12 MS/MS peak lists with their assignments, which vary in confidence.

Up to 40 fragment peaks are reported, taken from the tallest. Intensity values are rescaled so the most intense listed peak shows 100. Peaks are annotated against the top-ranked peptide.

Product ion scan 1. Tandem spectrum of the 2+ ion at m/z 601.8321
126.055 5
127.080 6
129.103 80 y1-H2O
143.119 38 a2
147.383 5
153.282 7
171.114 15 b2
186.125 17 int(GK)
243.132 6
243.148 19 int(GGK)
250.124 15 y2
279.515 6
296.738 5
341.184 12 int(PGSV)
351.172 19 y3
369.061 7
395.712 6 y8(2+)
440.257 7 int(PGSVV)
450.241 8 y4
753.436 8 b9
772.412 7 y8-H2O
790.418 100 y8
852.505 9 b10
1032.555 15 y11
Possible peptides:
- GIGGKPGSVVTCK (prob. 0.90)
PTMs: none
Precursor error: +0.6 ppm
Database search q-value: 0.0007
Neutral mass: 1201.650 Da

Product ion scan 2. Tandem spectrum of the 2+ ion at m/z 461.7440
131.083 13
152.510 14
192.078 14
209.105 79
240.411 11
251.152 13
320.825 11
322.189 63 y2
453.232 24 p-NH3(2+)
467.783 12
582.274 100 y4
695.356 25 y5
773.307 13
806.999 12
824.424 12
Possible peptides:
- NLLMERF (prob. 0.95)
PTMs: none
Precursor error: -0.8 ppm
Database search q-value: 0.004
Neutral mass: 921.473 Da

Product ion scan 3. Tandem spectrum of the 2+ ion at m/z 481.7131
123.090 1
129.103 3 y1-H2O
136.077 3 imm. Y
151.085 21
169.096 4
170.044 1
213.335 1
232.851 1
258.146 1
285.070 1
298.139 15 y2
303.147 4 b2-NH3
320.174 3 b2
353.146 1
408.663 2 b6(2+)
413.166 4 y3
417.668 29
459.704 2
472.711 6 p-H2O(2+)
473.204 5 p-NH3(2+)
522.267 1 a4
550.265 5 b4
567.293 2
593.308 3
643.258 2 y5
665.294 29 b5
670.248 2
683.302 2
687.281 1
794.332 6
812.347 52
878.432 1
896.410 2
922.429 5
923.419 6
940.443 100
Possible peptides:
- YRTEDEK with a sodium ion in place of a proton (+21.982 Da) (unlocalised) (prob. 0.90)
Neutral mass: 961.412 Da

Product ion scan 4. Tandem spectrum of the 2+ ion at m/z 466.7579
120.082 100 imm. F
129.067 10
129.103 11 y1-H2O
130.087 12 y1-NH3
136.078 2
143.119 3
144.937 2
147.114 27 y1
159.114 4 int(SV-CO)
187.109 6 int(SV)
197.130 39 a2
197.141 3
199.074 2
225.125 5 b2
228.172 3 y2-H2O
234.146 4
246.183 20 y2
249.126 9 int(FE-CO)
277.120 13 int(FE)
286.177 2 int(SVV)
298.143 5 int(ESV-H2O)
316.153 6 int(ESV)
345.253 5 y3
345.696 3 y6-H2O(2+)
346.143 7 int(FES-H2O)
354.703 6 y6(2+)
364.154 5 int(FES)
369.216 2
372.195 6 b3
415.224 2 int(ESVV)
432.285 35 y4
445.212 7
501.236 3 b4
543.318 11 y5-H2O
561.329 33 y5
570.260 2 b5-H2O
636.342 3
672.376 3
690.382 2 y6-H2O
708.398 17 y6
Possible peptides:
- [-18.0106]-EIFESVVK (prob. 0.75)
Neutral mass: 931.501 Da

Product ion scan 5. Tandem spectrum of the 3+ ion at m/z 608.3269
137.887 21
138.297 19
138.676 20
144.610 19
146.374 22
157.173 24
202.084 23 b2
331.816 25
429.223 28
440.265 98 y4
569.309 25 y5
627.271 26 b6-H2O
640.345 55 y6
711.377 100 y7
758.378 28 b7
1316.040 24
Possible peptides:
- SNSLQDLVAALAAEPAPR (prob. 0.90)
PTMs: none
Precursor error: +0.2 ppm
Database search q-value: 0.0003
Neutral mass: 1821.959 Da

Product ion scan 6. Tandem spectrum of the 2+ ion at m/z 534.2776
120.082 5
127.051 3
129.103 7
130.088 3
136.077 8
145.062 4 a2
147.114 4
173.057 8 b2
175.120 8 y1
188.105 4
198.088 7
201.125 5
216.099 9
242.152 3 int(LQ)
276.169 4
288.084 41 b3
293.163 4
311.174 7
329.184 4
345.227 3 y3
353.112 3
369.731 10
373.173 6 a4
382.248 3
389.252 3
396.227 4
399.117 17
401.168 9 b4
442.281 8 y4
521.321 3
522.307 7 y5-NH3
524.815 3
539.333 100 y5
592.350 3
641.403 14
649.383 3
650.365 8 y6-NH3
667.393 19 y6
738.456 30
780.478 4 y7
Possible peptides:
- N[+0.9840]GDLQPPGLR (prob. 0.98)
PTMs: deamidation on N1
Precursor error: -0.1 ppm
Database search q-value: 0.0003
Neutral mass: 1066.541 Da

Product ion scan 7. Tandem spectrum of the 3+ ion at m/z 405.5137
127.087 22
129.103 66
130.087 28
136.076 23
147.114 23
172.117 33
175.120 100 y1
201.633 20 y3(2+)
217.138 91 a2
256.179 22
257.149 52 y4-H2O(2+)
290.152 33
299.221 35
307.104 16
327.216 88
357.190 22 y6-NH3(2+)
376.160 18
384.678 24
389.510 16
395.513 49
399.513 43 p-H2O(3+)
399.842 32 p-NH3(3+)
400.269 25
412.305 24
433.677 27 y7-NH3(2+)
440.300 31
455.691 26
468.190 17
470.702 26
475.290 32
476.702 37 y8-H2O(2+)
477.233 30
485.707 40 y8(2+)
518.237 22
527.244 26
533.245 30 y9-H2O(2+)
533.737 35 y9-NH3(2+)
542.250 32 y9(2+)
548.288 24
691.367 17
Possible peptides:
- MLSDQAEARR + a calcium ion in place of two protons (+37.947 Da) (site open) (prob. 0.30)
Neutral mass: 1213.519 Da

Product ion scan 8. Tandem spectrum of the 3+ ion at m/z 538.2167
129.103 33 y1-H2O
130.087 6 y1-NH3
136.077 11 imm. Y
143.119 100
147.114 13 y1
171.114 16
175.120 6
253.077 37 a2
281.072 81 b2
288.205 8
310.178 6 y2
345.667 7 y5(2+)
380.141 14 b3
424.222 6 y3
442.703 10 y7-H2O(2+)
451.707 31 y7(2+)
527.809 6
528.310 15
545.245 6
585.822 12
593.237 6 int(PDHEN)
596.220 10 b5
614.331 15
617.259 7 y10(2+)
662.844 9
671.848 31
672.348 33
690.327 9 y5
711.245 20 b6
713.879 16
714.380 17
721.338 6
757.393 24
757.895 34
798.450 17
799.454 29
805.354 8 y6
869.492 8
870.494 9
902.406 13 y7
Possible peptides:
- C[+39.9949]HVTDDPDHENYK (prob. 0.75)
Neutral mass: 1611.628 Da

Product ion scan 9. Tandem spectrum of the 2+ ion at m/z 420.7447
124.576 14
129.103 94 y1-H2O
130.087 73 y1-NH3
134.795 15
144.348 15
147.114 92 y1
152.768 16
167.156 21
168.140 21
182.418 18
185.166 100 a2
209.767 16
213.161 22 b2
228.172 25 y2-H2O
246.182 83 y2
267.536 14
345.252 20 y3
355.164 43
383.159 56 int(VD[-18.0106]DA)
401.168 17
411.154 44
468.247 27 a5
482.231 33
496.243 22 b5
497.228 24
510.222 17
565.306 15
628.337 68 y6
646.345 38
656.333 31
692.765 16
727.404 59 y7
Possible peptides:
- LVD[-18.0106]DAVVK (prob. 0.45)
- LVDD[-18.0106]AVVK (prob. 0.45)
Neutral mass: 839.475 Da

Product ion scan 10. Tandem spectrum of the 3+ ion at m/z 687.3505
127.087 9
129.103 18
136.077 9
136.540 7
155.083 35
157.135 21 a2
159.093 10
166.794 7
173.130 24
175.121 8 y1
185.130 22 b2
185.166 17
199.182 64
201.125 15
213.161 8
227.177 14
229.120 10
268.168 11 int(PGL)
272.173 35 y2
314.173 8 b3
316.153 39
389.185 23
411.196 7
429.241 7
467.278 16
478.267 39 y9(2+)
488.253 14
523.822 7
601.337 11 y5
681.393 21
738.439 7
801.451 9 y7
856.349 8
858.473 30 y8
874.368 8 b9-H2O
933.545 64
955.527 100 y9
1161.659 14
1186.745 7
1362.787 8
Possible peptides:
- ALEMSSN[+0.9840]GTLVPGLSTVEPR as its M+1 isotope (prob. 0.90)
PTMs: deamidation on N7
Neutral mass: 2059.030 Da (M+1 peak)

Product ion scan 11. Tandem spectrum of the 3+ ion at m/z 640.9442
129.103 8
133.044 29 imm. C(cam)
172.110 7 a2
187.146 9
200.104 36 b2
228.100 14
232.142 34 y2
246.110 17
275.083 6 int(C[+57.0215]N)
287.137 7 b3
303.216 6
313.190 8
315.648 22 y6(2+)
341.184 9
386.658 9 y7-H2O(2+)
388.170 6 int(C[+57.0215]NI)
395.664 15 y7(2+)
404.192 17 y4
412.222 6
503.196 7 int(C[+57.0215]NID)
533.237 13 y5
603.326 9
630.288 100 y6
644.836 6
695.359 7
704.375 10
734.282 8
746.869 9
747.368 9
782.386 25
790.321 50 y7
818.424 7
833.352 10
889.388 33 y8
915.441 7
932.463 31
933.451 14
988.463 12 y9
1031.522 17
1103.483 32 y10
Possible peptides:
- [+43.0058]-GVSGSC[+57.0215]NIDVVC[+57.0215]PEGDGR (prob. 0.85)
PTMs: carbamylation on the N-terminus, carbamidomethylation on C6 and carbamidomethylation on C12
Precursor error: +0.3 ppm
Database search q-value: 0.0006
Neutral mass: 1919.811 Da

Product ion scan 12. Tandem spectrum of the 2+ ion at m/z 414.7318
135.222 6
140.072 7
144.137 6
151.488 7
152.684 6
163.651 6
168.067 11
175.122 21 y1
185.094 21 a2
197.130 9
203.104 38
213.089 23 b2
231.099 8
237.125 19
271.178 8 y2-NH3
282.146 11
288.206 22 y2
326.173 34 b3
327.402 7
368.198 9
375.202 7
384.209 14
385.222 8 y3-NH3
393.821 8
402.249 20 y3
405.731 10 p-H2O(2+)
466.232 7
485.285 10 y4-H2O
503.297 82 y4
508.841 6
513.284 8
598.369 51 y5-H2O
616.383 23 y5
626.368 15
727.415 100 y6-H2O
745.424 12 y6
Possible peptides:
- T[-18.0106]ELTNLR (prob. 0.65)
- TE[-18.0106]LTNLR (prob. 0.15)
Neutral mass: 827.449 Da

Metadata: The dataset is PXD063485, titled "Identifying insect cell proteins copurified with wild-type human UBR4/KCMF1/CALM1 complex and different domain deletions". Sampled organism(s): Trichoplusia ni. Experimental condition: strain: High Five cells; material: purified recombinant human UBR4/KCMF1/CALM1 complex with copurified insect proteins; extract: HisTrap affinity and size-exclusion purification. Digestion was done with trypsin. Which instrument and fragmentation? Orbitrap Exploris 480 and HCD.